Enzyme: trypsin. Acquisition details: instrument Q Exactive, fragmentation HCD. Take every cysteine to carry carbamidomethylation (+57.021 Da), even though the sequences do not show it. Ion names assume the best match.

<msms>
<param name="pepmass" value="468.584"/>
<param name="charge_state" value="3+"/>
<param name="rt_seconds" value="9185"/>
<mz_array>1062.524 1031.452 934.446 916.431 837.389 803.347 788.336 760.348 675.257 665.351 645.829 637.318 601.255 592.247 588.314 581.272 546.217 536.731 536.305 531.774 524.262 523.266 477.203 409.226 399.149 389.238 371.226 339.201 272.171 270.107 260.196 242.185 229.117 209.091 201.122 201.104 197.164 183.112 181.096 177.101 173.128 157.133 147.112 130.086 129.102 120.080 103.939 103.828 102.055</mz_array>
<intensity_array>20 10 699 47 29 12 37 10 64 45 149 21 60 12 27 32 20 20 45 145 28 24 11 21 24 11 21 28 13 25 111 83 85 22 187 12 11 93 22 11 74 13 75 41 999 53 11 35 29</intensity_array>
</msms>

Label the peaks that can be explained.
y1 +K at 147.112, y2 +I at 260.196, y3 +E at 389.238, y4 +F at 536.305, y5 +E at 665.351, y7 +GD at 837.389, y8 +P at 934.446, y9++ +K at 531.774, y10++ +L at 588.314, y11++ +D at 645.829, b2 +LD at 229.117, y1-H2O at 129.102, y1-NH3 at 130.086, y2-H2O at 242.185, y3-H2O at 371.226, y8-H2O at 916.431, y9-NH3++ at 523.266, y11-NH3++ at 637.318, a2 at 201.122, int(PGD) at 270.107, int(PGDE) at 399.149, int(PGDEF) at 546.217, int(PGDEFE) at 675.257, Imm-E at 102.055, Imm-F at 120.080

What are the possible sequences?
LDLKPGDEFEIK (0.99)

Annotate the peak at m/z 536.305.
Peak m/z 536.305 -> y4: the last 4 residues (FEIK), charge 1+.

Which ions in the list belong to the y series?
y1, y2, y3, y4, y5, y7, y8, y9, y10 and y11.

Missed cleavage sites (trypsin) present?
It has none.

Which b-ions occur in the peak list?
b2.